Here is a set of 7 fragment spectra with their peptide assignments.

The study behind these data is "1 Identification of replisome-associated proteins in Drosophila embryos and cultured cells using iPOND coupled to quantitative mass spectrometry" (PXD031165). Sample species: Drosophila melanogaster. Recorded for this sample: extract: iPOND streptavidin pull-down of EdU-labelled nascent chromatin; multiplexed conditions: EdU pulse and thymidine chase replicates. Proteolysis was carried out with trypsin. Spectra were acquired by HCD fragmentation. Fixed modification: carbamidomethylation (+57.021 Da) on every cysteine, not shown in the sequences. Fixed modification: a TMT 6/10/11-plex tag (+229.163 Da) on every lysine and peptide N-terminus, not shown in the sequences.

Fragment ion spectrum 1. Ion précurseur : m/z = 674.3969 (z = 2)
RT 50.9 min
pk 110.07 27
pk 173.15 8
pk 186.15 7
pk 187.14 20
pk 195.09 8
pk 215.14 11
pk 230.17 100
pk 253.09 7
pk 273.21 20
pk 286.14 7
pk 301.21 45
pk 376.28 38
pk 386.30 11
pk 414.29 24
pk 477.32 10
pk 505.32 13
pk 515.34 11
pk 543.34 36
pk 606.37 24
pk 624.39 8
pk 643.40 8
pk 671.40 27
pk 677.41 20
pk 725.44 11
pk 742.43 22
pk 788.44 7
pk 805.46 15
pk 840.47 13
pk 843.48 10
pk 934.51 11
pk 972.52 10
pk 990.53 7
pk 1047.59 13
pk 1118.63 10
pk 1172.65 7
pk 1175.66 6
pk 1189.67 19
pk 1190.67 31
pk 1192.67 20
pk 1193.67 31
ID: ALEQATEK 99%
Mods: only the fixed ones
Measured neutral mass: 1346.779 Da
Order not fixed by the main ion series: none
Fragment annotation:
pk 110.07 27 [none]
pk 173.15 8 [none]
pk 186.15 7 [none]
pk 187.14 20 [none]
pk 195.09 8 [none]
pk 215.14 11 [none]
pk 230.17 100 [whole tag]
pk 253.09 7 [none]
pk 273.21 20 [a1]
pk 286.14 7 [none]
pk 301.21 45 [b1]
pk 376.28 38 [y1]
pk 386.30 11 [a2]
pk 414.29 24 [b2]
pk 477.32 10 [none]
pk 505.32 13 [y2]
pk 515.34 11 [a3]
pk 543.34 36 [b3]
pk 606.37 24 [y3]
pk 624.39 8 [none]
pk 643.40 8 [a4]
pk 671.40 27 [b4]
pk 677.41 20 [y4]
pk 725.44 11 [none]
pk 742.43 22 [b5]
pk 788.44 7 [y5-NH3]
pk 805.46 15 [y5]
pk 840.47 13 [none]
pk 843.48 10 [b6]
pk 934.51 11 [y6]
pk 972.52 10 [b7]
pk 990.53 7 [none]
pk 1047.59 13 [y7]
pk 1118.63 10 [none]
pk 1172.65 7 [none]
pk 1175.66 6 [none]
pk 1189.67 19 [none]
pk 1190.67 31 [none]
pk 1192.67 20 [none]
pk 1193.67 31 [none]

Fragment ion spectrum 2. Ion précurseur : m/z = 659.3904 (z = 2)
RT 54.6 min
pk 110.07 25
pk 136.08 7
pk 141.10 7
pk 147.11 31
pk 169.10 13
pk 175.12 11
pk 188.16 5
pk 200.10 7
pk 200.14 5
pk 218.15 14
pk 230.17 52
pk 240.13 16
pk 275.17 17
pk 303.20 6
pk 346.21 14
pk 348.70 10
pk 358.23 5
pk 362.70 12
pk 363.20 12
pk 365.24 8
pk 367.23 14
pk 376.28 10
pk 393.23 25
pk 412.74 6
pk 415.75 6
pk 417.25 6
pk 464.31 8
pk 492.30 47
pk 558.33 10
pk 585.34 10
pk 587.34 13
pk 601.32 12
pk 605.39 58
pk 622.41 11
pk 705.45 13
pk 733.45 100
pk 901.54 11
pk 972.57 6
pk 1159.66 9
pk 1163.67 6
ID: QGADVLEK 90%
Mods: only the fixed ones
Measured neutral mass: 1316.766 Da
Order not fixed by the main ion series: G2-D4, V5-E7
Fragment annotation:
pk 110.07 25 [none]
pk 136.08 7 [none]
pk 141.10 7 [none]
pk 147.11 31 [none]
pk 169.10 13 [none]
pk 175.12 11 [none]
pk 188.16 5 [none]
pk 200.10 7 [none]
pk 200.14 5 [none]
pk 218.15 14 [none]
pk 230.17 52 [whole tag]
pk 240.13 16 [none]
pk 275.17 17 [none]
pk 303.20 6 [none]
pk 346.21 14 [none]
pk 348.70 10 [none]
pk 358.23 5 [b1]
pk 362.70 12 [none]
pk 363.20 12 [none]
pk 365.24 8 [none]
pk 367.23 14 [none]
pk 376.28 10 [y1]
pk 393.23 25 [none]
pk 412.74 6 [none]
pk 415.75 6 [none]
pk 417.25 6 [none]
pk 464.31 8 [none]
pk 492.30 47 [none]
pk 558.33 10 [none]
pk 585.34 10 [none]
pk 587.34 13 [none]
pk 601.32 12 [b4]
pk 605.39 58 [none]
pk 622.41 11 [none]
pk 705.45 13 [none]
pk 733.45 100 [none]
pk 901.54 11 [none]
pk 972.57 6 [none]
pk 1159.66 9 [none]
pk 1163.67 6 [none]

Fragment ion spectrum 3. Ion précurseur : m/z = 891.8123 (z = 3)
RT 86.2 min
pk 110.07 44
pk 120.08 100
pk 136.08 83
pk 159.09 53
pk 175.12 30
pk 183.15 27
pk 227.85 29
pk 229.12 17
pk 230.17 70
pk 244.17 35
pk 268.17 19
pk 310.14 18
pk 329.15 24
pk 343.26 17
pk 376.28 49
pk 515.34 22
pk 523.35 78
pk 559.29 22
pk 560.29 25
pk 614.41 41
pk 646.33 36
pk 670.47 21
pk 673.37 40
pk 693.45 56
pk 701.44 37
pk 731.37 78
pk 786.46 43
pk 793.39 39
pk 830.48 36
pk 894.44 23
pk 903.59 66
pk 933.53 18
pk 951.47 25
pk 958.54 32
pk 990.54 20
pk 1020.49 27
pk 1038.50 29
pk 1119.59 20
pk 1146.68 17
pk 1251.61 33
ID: EAESFTGSVNLYGGEPLGIFK 99%
Mods: only the fixed ones
Measured neutral mass: 2672.415 Da
Order not fixed by the main ion series: E1-E3, V9-N10, L11-Y12, G13-E15, P16-L17, G18-I19
Fragment annotation:
pk 110.07 44 [none]
pk 120.08 100 [imm F]
pk 136.08 83 [imm Y]
pk 159.09 53 [none]
pk 175.12 30 [none]
pk 183.15 27 [none]
pk 227.85 29 [none]
pk 229.12 17 [none]
pk 230.17 70 [whole tag]
pk 244.17 35 [none]
pk 268.17 19 [int(PLG)]
pk 310.14 18 [none]
pk 329.15 24 [none]
pk 343.26 17 [none]
pk 376.28 49 [y1]
pk 515.34 22 [none]
pk 523.35 78 [y2]
pk 559.29 22 [b3]
pk 560.29 25 [none]
pk 614.41 41 [none]
pk 646.33 36 [b4]
pk 670.47 21 [none]
pk 673.37 40 [none]
pk 693.45 56 [y4]
pk 701.44 37 [none]
pk 731.37 78 [none]
pk 786.46 43 [none]
pk 793.39 39 [b5]
pk 830.48 36 [none]
pk 894.44 23 [b6]
pk 903.59 66 [y6]
pk 933.53 18 [none]
pk 951.47 25 [b7]
pk 958.54 32 [none]
pk 990.54 20 [none]
pk 1020.49 27 [b8-H2O]
pk 1038.50 29 [b8]
pk 1119.59 20 [none]
pk 1146.68 17 [y9]
pk 1251.61 33 [b10]

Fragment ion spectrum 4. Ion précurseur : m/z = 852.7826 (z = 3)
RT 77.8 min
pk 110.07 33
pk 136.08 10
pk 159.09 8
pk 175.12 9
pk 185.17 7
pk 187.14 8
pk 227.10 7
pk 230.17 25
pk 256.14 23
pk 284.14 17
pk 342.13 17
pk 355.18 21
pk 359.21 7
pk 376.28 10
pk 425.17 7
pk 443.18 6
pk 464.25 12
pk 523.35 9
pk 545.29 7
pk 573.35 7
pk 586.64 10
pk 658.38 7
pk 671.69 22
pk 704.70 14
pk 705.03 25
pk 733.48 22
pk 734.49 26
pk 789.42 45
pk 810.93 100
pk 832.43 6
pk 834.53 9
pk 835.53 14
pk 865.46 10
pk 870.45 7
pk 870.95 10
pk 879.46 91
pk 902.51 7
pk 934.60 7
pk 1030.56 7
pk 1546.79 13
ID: ETLTDIQYGRVDHPWAVVID 90%
Mods: only the fixed ones
Measured neutral mass: 2555.326 Da
Order not fixed by the main ion series: T2-L3, T4-D5, Y8-D12, P14-D20
Fragment annotation:
pk 110.07 33 [imm H]
pk 136.08 10 [imm Y]
pk 159.09 8 [imm W]
pk 175.12 9 [none]
pk 185.17 7 [none]
pk 187.14 8 [none]
pk 227.10 7 [none]
pk 230.17 25 [whole tag]
pk 256.14 23 [int(PW-CO)]
pk 284.14 17 [int(PW)]
pk 342.13 17 [none]
pk 355.18 21 [int(PWA)]
pk 359.21 7 [b1]
pk 376.28 10 [none]
pk 425.17 7 [none]
pk 443.18 6 [none]
pk 464.25 12 [none]
pk 523.35 9 [none]
pk 545.29 7 [none]
pk 573.35 7 [b3]
pk 586.64 10 [none]
pk 658.38 7 [none]
pk 671.69 22 [none]
pk 704.70 14 [none]
pk 705.03 25 [none]
pk 733.48 22 [none]
pk 734.49 26 [none]
pk 789.42 45 [b5]
pk 810.93 100 [b12^2+]
pk 832.43 6 [none]
pk 834.53 9 [none]
pk 835.53 14 [none]
pk 865.46 10 [none]
pk 870.45 7 [b13-H2O^2+]
pk 870.95 10 [b13-NH3^2+]
pk 879.46 91 [b13^2+]
pk 902.51 7 [b6]
pk 934.60 7 [none]
pk 1030.56 7 [b7]
pk 1546.79 13 [none]

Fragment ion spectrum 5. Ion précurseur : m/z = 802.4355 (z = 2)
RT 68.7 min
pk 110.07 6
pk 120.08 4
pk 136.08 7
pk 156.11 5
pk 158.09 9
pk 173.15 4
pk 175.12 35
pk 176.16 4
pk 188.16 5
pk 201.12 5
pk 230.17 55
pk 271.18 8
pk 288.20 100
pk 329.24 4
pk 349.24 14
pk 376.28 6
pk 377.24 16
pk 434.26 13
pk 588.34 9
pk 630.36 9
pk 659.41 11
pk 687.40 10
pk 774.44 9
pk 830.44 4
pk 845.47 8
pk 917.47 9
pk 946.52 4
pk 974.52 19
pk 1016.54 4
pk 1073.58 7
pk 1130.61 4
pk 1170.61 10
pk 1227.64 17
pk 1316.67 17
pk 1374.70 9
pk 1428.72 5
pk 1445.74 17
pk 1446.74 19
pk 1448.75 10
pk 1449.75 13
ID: FGPGVSAEVGADLR 99%
Mods: only the fixed ones
Measured neutral mass: 1602.856 Da
Order not fixed by the main ion series: P3-G4, A11-D12
Fragment annotation:
pk 110.07 6 [none]
pk 120.08 4 [imm F]
pk 136.08 7 [none]
pk 156.11 5 [none]
pk 158.09 9 [y1-NH3]
pk 173.15 4 [none]
pk 175.12 35 [y1]
pk 176.16 4 [none]
pk 188.16 5 [none]
pk 201.12 5 [none]
pk 230.17 55 [whole tag]
pk 271.18 8 [y2-NH3]
pk 288.20 100 [y2]
pk 329.24 4 [none]
pk 349.24 14 [a1]
pk 376.28 6 [none]
pk 377.24 16 [b1]
pk 434.26 13 [b2]
pk 588.34 9 [b4]
pk 630.36 9 [y6]
pk 659.41 11 [a5]
pk 687.40 10 [b5]
pk 774.44 9 [b6]
pk 830.44 4 [y8]
pk 845.47 8 [b7]
pk 917.47 9 [y9]
pk 946.52 4 [a8]
pk 974.52 19 [b8]
pk 1016.54 4 [y10]
pk 1073.58 7 [b9]
pk 1130.61 4 [b10]
pk 1170.61 10 [y12]
pk 1227.64 17 [y13]
pk 1316.67 17 [b12]
pk 1374.70 9 [none]
pk 1428.72 5 [none]
pk 1445.74 17 [none]
pk 1446.74 19 [none]
pk 1448.75 10 [none]
pk 1449.75 13 [none]

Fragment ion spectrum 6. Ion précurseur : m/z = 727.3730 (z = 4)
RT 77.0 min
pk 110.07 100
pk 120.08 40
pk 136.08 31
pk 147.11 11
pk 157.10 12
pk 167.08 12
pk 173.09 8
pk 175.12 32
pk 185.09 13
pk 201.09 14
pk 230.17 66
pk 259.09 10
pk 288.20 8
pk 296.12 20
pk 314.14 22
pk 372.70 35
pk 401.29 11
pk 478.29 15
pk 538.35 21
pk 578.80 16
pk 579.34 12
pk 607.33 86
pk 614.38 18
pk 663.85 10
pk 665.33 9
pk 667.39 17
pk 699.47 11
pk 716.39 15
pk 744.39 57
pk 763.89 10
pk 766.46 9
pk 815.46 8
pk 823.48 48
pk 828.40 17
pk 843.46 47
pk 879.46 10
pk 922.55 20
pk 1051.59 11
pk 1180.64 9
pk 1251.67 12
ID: TFEHVPSEIGAEEAEEVGVEHLLR 99%
Mods: only the fixed ones
Measured neutral mass: 2905.463 Da
Order not fixed by the main ion series: T1-F2, P6-E8, I9-G10, A11-E12
Fragment annotation:
pk 110.07 100 [imm H]
pk 120.08 40 [imm F]
pk 136.08 31 [none]
pk 147.11 11 [none]
pk 157.10 12 [int(VG)]
pk 167.08 12 [int(PS-H2O)]
pk 173.09 8 [int(AE-CO)]
pk 175.12 32 [y1]
pk 185.09 13 [int(PS)]
pk 201.09 14 [int(AE)]
pk 230.17 66 [whole tag]
pk 259.09 10 [int(EE)]
pk 288.20 8 [y2]
pk 296.12 20 [int(PSE-H2O)]
pk 314.14 22 [int(PSE)]
pk 372.70 35 [b4^2+]
pk 401.29 11 [y3]
pk 478.29 15 [b2]
pk 538.35 21 [y4]
pk 578.80 16 [b8^2+]
pk 579.34 12 [a3]
pk 607.33 86 [b3]
pk 614.38 18 [none]
pk 663.85 10 [b10^2+]
pk 665.33 9 [none]
pk 667.39 17 [y5]
pk 699.47 11 [none]
pk 716.39 15 [a4]
pk 744.39 57 [b4]
pk 763.89 10 [b12^2+]
pk 766.46 9 [y6]
pk 815.46 8 [a5]
pk 823.48 48 [y7]
pk 828.40 17 [none]
pk 843.46 47 [b5]
pk 879.46 10 [none]
pk 922.55 20 [y8]
pk 1051.59 11 [y9]
pk 1180.64 9 [y10]
pk 1251.67 12 [y11]

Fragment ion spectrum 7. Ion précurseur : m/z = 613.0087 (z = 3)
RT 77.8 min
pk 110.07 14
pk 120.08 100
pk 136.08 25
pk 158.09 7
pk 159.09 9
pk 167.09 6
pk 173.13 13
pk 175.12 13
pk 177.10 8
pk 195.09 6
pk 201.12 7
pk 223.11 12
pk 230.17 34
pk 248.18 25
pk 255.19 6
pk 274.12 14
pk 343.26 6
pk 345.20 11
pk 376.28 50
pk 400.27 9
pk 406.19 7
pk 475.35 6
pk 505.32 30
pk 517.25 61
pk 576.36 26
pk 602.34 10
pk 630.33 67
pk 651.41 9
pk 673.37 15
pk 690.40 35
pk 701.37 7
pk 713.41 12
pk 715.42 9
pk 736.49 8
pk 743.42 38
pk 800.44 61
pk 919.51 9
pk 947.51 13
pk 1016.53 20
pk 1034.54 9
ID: DGDLLGFSINAEK 99%
Mods: only the fixed ones
Measured neutral mass: 1836.004 Da
Order not fixed by the main ion series: G2-D3
Fragment annotation:
pk 110.07 14 [none]
pk 120.08 100 [imm F]
pk 136.08 25 [none]
pk 158.09 7 [none]
pk 159.09 9 [none]
pk 167.09 6 [none]
pk 173.13 13 [int(SI-CO)]
pk 175.12 13 [none]
pk 177.10 8 [none]
pk 195.09 6 [none]
pk 201.12 7 [int(SI)]
pk 223.11 12 [none]
pk 230.17 34 [whole tag]
pk 248.18 25 [none]
pk 255.19 6 [none]
pk 274.12 14 [none]
pk 343.26 6 [none]
pk 345.20 11 [b1]
pk 376.28 50 [y1]
pk 400.27 9 [none]
pk 406.19 7 [none]
pk 475.35 6 [none]
pk 505.32 30 [y2]
pk 517.25 61 [b3]
pk 576.36 26 [y3]
pk 602.34 10 [a4]
pk 630.33 67 [b4]
pk 651.41 9 [none]
pk 673.37 15 [y4-NH3]
pk 690.40 35 [y4]
pk 701.37 7 [none]
pk 713.41 12 [none]
pk 715.42 9 [a5]
pk 736.49 8 [none]
pk 743.42 38 [b5]
pk 800.44 61 [b6]
pk 919.51 9 [a7]
pk 947.51 13 [b7]
pk 1016.53 20 [b8-H2O]
pk 1034.54 9 [b8]